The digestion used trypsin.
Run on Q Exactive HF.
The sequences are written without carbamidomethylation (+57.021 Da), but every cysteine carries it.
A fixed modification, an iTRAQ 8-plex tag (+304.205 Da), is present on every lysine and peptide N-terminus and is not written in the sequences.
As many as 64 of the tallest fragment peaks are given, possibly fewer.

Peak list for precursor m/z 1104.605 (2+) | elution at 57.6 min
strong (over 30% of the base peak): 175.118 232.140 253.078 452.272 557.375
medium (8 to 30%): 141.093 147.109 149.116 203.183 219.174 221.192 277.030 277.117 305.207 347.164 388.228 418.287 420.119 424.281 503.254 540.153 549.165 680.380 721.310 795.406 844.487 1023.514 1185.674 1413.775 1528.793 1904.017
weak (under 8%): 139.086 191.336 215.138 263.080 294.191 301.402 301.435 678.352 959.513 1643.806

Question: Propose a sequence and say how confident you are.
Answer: FLDDLDLLDTADVLAVR (99%)

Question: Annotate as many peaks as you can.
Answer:
y1+	175.118
cleaved tag	305.207
a1+	424.281
b1+	452.272
y5+	557.375
b3+	680.380
b4+	795.406
y8+	844.487
y9+	959.513
b6+	1023.514
y11+	1185.674
y13+	1413.775
y14+	1528.793
y15+	1643.806

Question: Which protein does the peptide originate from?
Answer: glutamate carboxypeptidase II (C7M84_003149, A0A423TNU3), residues 648 to 664.